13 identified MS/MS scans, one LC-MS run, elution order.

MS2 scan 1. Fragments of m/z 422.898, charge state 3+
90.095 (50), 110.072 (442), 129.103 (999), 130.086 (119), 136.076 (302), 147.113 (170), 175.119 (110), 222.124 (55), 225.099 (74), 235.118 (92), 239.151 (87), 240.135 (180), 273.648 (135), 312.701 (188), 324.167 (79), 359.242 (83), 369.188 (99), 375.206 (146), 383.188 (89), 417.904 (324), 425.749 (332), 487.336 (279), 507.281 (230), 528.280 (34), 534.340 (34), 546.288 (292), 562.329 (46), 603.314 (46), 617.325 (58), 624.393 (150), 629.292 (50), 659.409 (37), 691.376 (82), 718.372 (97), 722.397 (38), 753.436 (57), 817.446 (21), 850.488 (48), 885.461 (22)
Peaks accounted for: 147.113 = y(1)+, 546.288 = y(6)+, 273.648 = y(6)++, 617.325 = y(7)+, 718.372 = y(8)+, 817.446 = y(9)+, 129.103 = y(1)-H2O+, 130.086 = y(1)-NH3+, 528.280 = y(6)-H2O+, 110.072 = imm(H)
Call: KSPHVTAPGSASK
Conf.: 90%
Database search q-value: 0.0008
From protein: Nucleolar and spindle-associated protein 1 (Nusap1, Q9ERH4)
Protein positions: 289-301
Organism: Mus musculus
Measured neutral mass: 1265.672 Da

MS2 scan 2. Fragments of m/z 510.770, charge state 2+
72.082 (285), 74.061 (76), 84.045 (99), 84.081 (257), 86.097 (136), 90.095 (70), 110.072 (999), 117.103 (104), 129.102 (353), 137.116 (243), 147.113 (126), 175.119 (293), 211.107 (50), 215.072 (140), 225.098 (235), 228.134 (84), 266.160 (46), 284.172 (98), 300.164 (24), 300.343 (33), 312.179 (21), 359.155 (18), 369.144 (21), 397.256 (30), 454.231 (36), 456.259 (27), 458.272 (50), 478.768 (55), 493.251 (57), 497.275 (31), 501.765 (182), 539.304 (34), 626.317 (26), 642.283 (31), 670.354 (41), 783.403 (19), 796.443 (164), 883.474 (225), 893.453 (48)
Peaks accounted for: 175.119 = y(1)+, 312.179 = y(2)+, 539.304 = y(4)+, 796.443 = y(7)+, 883.474 = y(8)+, 225.098 = b(2)+, 501.765 = p-H2O++, 228.134 = IN internal, 86.097 = imm(L/I), 110.072 = imm(H)
Call: HSGSLINHR
Conf.: 98%
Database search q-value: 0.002
From protein: Zinc finger protein 646 (Zfp646, Q6NV66)
Protein positions: 617-625
Organism: Mus musculus
Measured neutral mass: 1019.525 Da

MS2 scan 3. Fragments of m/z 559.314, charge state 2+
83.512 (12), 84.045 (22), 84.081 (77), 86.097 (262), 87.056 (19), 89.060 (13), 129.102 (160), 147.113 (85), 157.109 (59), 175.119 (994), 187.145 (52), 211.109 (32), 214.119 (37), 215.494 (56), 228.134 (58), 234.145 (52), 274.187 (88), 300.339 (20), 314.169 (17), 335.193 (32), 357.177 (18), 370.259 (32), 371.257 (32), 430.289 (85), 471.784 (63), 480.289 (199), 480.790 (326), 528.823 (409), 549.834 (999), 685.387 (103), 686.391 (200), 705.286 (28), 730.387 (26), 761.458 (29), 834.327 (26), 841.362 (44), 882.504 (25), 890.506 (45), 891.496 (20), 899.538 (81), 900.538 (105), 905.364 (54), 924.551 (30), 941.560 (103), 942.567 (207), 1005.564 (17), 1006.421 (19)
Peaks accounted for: 147.113 = y(1)+, 234.145 = y(2)+, 335.193 = y(3)+, 761.458 = y(7)+, 228.134 = b(2)+, 357.177 = b(3)+, 129.102 = y(1)-H2O+, 211.109 = b(2)-NH3+, 84.045 = imm(E-H2O), 84.081 = imm(K-NH3), 86.097 = imm(L/I), 87.056 = imm(N)
Call: LNENKALTSK
Conf.: 90%
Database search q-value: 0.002
From protein: Cysteine-rich PDZ-binding protein (Cript, O70333)
Protein positions: 34-43
Organism: Mus musculus
Measured neutral mass: 1116.613 Da

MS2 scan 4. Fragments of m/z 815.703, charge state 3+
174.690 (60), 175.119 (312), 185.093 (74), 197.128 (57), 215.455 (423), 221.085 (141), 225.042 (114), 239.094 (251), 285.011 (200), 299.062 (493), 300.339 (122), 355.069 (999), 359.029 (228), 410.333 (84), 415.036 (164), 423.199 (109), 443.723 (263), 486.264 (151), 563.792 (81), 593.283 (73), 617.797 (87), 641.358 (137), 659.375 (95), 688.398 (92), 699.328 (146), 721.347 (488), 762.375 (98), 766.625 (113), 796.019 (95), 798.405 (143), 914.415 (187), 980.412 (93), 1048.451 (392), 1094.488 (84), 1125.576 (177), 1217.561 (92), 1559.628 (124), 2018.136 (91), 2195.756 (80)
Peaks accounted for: 175.119 = y(1)+, 593.283 = y(5)+, 721.347 = y(6)+, 1048.451 = y(9)+, 980.412 = y(16)++, 1094.488 = y(18)++, 486.264 = b(4)+, 443.723 = b(7)++, 617.797 = b(10)++, 699.328 = b(11)++, 1217.561 = b(10)-NH3+
Call: TRVEERDGQYYPDDQHSHGR
Conf.: 90%
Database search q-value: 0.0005
From protein: Scaffold attachment factor B2 (Safb2, Q80YR5)
Protein positions: 831-850
Organism: Mus musculus
Measured neutral mass: 2444.087 Da

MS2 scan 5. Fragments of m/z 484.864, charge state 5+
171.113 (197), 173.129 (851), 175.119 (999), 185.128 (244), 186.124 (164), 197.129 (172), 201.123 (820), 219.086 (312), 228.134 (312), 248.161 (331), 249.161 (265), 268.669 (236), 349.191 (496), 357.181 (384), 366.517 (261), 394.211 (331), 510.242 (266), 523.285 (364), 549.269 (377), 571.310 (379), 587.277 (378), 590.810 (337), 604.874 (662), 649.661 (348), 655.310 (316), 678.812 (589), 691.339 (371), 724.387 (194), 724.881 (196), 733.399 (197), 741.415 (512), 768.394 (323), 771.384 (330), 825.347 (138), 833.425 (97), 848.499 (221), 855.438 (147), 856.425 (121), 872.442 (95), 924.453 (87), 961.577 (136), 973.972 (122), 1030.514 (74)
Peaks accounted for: 248.161 = y(2)+, 604.874 = y(11)++, 510.242 = b(4)+, 549.269 = b(9)++, 366.517 = b(9)+++, 655.310 = b(11)++, 924.453 = b(16)++, 649.661 = b(17)+++
Call: SRHEHKGQHDPDRPIGVLLTK
Conf.: 90%
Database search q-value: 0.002
From protein: Tight junction protein 2 (Tjp2, Q9Z0U1)
Protein positions: 272-292
Organism: Mus musculus
Measured neutral mass: 2419.284 Da

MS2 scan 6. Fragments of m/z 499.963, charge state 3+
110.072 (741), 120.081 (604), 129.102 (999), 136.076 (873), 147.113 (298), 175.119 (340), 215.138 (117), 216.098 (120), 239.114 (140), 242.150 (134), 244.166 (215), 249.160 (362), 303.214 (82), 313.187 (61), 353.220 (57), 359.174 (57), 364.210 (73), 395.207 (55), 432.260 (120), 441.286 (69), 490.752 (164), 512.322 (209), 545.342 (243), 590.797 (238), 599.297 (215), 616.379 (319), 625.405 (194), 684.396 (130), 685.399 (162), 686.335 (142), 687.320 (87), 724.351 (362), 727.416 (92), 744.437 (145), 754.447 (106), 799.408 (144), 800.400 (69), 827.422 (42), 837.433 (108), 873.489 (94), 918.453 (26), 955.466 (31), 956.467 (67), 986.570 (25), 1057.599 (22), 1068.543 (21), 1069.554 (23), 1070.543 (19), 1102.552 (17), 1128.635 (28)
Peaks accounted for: 147.113 = y(1)+, 303.214 = y(2)+, 432.260 = y(3)+, 545.342 = y(4)+, 616.379 = y(5)+, 744.437 = y(6)+, 873.489 = y(7)+, 986.570 = y(8)+, 1057.599 = y(9)+, 1128.635 = y(10)+, 685.399 = y(12)++, 441.286 = b(4)+, 512.322 = b(5)+, 625.405 = b(6)+, 754.447 = b(7)+, 129.102 = y(1)-H2O+, 727.416 = y(6)-NH3+, 364.210 = y(6)-NH3++, 353.220 = b(3)-NH3+, 313.187 = LQA internal
Call: KLQAALEQALERK
Conf.: 99%
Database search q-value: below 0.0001
From protein: DENN domain-containing protein 2B (Dennd2b, Q924W7)
Protein positions: 988-1000
Organism: Mus musculus
Measured neutral mass: 1496.867 Da

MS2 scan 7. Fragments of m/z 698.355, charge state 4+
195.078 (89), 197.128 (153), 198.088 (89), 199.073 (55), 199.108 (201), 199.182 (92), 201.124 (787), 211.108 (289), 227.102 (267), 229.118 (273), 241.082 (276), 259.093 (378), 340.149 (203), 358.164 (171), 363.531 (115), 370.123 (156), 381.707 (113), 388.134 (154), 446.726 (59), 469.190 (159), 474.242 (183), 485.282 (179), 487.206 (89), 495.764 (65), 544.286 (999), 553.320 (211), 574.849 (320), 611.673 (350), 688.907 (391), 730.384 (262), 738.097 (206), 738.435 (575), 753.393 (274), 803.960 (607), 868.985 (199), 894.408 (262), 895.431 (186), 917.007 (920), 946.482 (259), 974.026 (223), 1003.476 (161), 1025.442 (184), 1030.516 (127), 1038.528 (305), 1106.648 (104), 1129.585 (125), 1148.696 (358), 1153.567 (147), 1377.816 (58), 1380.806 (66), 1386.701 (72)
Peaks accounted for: 553.320 = y(4)+, 1148.696 = y(9)+, 574.849 = y(9)++, 688.907 = y(11)++, 738.435 = y(12)++, 803.960 = y(13)++, 917.007 = y(15)++, 611.673 = y(15)+++, 974.026 = y(16)++, 229.118 = b(2)+, 358.164 = b(3)+, 487.206 = b(4)+, 211.108 = b(2)-H2O+, 340.149 = b(3)-H2O+, 469.190 = b(4)-H2O+, 201.124 = a(2)+, 199.108 = PE-CO internal, 227.102 = PE internal, 241.082 = EE-H2O internal, 259.093 = EE internal, 370.123 = EEE-H2O internal, 388.134 = EEE internal
Call: EVEEEVENPEMVDLPEKLKHQLR
Conf.: 99%
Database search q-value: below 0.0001
From protein: Metastasis-associated protein MTA1 (Mta1, Q8K4B0)
Protein positions: 82-104
Organism: Mus musculus
Measured neutral mass: 2789.391 Da

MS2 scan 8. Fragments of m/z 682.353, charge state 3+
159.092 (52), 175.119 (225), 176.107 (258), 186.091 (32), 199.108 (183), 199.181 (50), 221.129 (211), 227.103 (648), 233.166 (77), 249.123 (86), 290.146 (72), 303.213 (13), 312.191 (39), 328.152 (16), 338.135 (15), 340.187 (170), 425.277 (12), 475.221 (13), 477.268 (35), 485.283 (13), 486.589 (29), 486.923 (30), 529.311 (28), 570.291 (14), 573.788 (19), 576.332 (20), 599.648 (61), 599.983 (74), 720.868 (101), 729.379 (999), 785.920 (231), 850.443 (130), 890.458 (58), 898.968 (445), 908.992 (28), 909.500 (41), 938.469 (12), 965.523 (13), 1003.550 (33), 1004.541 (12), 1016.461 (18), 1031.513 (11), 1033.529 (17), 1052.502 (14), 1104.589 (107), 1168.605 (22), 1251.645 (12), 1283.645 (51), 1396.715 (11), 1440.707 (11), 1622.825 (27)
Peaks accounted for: 175.119 = y(1)+, 290.146 = y(2)+, 573.788 = y(9)++, 729.379 = y(12)++, 785.920 = y(13)++, 850.443 = y(14)++, 898.968 = y(15)++, 599.648 = y(15)+++, 249.123 = b(2)+, 475.221 = b(4)+, 1016.461 = y(8)-NH3+, 720.868 = y(12)-NH3++, 890.458 = y(15)-NH3++, 570.291 = b(5)-H2O+, 221.129 = a(2)+, 199.108 = TP internal, 227.103 = PE internal, 312.191 = IPT internal, 328.152 = TPE internal, 340.187 = PEI internal, 425.277 = IPTL internal, 599.983 = y(15)+++ M+1
Call: FTPEIPTLLYHGTREDR
Conf.: 90%
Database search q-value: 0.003
From protein: Lymphocyte-specific helicase (Hells, Q60848)
Protein positions: 276-292
Organism: Mus musculus
Measured neutral mass: 2044.037 Da

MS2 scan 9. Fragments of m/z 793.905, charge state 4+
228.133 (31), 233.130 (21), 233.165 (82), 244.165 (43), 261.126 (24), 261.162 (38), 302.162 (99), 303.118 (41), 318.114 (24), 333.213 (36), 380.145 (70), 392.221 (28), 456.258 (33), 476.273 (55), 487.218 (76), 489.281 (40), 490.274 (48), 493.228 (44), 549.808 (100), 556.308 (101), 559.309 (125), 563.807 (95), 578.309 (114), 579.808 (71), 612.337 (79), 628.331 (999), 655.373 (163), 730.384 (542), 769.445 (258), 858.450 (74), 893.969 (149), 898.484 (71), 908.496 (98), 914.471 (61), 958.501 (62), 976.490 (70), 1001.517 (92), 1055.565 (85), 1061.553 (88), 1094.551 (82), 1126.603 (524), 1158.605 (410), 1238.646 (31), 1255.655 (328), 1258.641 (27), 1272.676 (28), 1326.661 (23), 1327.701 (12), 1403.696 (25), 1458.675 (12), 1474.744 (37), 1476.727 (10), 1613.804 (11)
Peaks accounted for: 908.496 = y(8)+, 1272.676 = y(11)+, 1403.696 = y(12)+, 1474.744 = y(13)+, 858.450 = y(15)++, 893.969 = y(16)++, 1001.517 = y(18)++, 1094.551 = y(20)++, 556.308 = b(5)+, 655.373 = b(6)+, 392.221 = b(7)++, 914.471 = b(8)+, 1255.655 = y(11)-NH3+, 628.331 = y(11)-NH3++, 1476.727 = b(27)-NH3++, 490.274 = RLYG internal
Call: KENALVQMADASQAQLAMNHLSGQRLYGK
Conf.: 90%
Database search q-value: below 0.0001
From protein: Polypyrimidine tract-binding protein 3 (Ptbp3, Q8BHD7)
Protein positions: 366-394
Organism: Mus musculus
Measured neutral mass: 3171.591 Da
Probable second peptide in the scan: FLEHKGPVFAPPYEPLPESVK (3+), giving 333.213 = y(3)+, 559.309 = y(5)+, 769.445 = y(7)+, 898.484 = y(8)+, 1055.565 = b(9)+, 1061.553 = y(9)+, 1126.603 = b(10)+, 1158.605 = y(10)+

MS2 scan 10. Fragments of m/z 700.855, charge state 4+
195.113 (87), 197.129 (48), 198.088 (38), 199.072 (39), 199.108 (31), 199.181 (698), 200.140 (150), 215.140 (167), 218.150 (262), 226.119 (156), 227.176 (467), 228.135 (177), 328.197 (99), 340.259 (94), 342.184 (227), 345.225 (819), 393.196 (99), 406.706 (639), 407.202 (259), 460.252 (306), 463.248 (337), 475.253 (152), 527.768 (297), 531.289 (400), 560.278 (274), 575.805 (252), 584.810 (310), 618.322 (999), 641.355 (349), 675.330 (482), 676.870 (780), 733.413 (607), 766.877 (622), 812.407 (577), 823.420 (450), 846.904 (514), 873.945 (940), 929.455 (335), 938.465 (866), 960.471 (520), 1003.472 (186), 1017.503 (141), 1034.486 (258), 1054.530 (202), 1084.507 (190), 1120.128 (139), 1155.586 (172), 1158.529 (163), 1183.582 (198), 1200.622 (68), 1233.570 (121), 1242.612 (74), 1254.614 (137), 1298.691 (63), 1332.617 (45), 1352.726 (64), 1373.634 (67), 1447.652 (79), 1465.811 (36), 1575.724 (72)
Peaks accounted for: 560.278 = y(4)+, 766.877 = y(12)++, 823.420 = y(13)++, 873.945 = y(14)++, 938.465 = y(15)++, 342.184 = b(5)++, 812.407 = b(6)+, 406.706 = b(6)++, 463.248 = b(7)++, 1054.530 = b(8)+, 527.768 = b(8)++, 1155.586 = b(9)+, 929.455 = y(15)-H2O++
Call: LRHFEELETIMDREKEALEQQR
Conf.: 90%
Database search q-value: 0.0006
From protein: SWI/SNF complex subunit SMARCC1 (Smarcc1, P97496)
Protein positions: 910-931
Organism: Mus musculus
Measured neutral mass: 2799.391 Da

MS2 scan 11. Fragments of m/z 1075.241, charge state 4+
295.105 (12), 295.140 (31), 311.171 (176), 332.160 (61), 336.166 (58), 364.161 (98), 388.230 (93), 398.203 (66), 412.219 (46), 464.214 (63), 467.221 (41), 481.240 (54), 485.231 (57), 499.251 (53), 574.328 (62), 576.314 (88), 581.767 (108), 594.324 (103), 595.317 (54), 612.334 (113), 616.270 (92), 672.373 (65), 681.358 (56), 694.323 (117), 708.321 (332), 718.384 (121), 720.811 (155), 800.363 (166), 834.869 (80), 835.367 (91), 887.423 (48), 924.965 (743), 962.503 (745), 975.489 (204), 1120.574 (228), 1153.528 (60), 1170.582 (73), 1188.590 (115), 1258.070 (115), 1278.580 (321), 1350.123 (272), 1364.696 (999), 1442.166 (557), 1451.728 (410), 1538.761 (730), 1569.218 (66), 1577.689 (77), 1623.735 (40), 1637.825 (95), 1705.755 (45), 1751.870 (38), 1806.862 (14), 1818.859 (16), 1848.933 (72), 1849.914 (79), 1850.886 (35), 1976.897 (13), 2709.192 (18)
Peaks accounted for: 616.270 = y(4)+, 581.767 = y(8)++, 720.811 = y(10)++, 834.869 = y(12)++, 1258.070 = y(20)++, 1350.123 = y(22)++, 1442.166 = y(24)++, 1623.735 = y(27)++, 1278.580 = b(12)+, 708.321 = b(13)++, 800.363 = b(15)++, 1976.897 = b(19)-NH3+, 364.161 = PEH internal, 835.367 = y(12)++ M+1
Call: RSAAEMYGSVPEHPSPSPLLSSSFDLDYDFQRDYYDR
Conf.: 90%
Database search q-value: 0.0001
From protein: Heterogeneous nuclear ribonucleoproteins C1/C2 (Hnrnpc, Q9Z204)
Protein positions: 99-135
Organism: Mus musculus
Measured neutral mass: 4296.935 Da

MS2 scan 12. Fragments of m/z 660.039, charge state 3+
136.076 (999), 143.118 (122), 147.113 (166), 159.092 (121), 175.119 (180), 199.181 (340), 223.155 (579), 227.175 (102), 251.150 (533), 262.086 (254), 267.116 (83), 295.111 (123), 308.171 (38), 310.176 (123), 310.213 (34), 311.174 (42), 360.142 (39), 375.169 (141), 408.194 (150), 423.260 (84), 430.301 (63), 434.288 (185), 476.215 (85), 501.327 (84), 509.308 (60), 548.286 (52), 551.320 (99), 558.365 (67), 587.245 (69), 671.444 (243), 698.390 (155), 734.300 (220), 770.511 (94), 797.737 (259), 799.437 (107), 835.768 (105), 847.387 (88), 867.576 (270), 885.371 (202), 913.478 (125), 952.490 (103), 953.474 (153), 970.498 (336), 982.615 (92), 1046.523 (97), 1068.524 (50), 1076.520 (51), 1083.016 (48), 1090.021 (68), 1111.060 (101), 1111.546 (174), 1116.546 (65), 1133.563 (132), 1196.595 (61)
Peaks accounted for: 147.113 = y(1)+, 430.301 = y(4)+, 558.365 = y(5)+, 671.444 = y(6)+, 770.511 = y(7)+, 867.576 = y(8)+, 434.288 = y(8)++, 227.175 = b(2)+, 1111.546 = b(10)+, 509.308 = b(5)-H2O+, 199.181 = a(2)+, 310.213 = PVL internal, 159.092 = imm(W)
Call: IIKDGGPWEDPVLQAVLK
Conf.: 90%
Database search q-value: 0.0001
From protein: Zinc finger protein 654 (Znf654, Q9DAU9)
Protein positions: 158-175
Organism: Mus musculus
Measured neutral mass: 1977.095 Da
Probable second peptide in the scan: NM[Oxidation]LTEELYGNTFQLYK (3+), giving 262.086 = b(2)+, 310.176 = y(2)+, 375.169 = b(3)+, 423.260 = y(3)+, 476.215 = b(4)+, 551.320 = y(4)+, 698.390 = y(5)+, 734.300 = b(6)+, 799.437 = y(6)+, 847.387 = b(7)+, 913.478 = y(7)+, 970.498 = y(8)+, 1133.563 = y(9)+

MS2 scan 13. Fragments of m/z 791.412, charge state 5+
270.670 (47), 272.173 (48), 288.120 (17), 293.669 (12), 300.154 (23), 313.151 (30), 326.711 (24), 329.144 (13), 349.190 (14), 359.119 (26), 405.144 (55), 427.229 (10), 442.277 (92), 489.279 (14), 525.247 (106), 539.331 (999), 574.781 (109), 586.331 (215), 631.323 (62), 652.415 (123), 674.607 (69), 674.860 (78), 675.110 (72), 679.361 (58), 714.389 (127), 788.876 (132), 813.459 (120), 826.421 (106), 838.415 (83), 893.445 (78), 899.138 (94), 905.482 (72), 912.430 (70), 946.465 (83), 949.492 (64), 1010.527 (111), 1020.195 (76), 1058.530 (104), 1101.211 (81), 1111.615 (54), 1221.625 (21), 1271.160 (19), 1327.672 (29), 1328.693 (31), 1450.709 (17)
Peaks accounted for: 272.173 = y(2)+, 442.277 = y(4)+, 539.331 = y(5)+, 652.415 = y(6)+, 326.711 = y(6)++, 1010.527 = y(9)+, 912.430 = b(9)+, 525.247 = b(10)++, 574.781 = b(11)++, 631.323 = b(12)++, 788.876 = b(15)++, 838.415 = b(16)++, 1221.625 = b(22)++, 1271.160 = b(23)++, 1020.195 = b(28)+++, 1101.211 = b(30)+++, 893.445 = b(17)-H2O++, 329.144 = VDN internal, 359.119 = DNE internal
Call: RNEQNGAAAHVIAEDVKLLQFHVATMVDNELPGLPR
Conf.: 90%
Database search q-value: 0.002
From protein: DNA-directed RNA polymerase II subunit RPB1 (Polr2a, P08775)
Protein positions: 292-327
Organism: Mus musculus
Measured neutral mass: 3952.024 Da

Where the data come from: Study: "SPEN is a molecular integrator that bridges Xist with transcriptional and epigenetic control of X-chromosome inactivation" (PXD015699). Sample: Mus musculus. Sample details: material: nuclear extract; extract: GFP-trap immunoprecipitate. Protease for the digest: trypsin. The mass spectrometer used was Q Exactive HF-X, with HCD as the fragmentation method.